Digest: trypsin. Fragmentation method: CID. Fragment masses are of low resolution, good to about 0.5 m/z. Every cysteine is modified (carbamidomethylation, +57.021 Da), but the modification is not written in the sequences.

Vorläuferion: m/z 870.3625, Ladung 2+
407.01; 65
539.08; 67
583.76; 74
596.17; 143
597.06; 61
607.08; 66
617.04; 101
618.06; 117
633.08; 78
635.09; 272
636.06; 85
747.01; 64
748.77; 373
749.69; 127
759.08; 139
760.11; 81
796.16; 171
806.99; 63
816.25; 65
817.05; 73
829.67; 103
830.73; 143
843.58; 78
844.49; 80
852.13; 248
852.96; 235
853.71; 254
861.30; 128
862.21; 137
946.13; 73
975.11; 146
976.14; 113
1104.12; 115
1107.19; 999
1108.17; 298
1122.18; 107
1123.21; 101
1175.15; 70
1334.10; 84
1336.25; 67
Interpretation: NEYGTAESEYGSGYGR
Confidence: 99%
Competing matches: none
Bond coverage: 9 of 15
Measured neutral mass: 1738.710 Da
Annotation: 407.01 [b3], 539.08 [y5], 596.17 [y6], 597.06 [y6 M+1], 618.06 [b6-H2O], 747.01 [b7-H2O], 748.77 [y14++], 759.08 [y7], 760.11 [y7 M+1], 852.13 [b8], 861.30 [p-H2O++], 975.11 [y9], 976.14 [y9 M+1], 1104.12 [y10], 1175.15 [y11]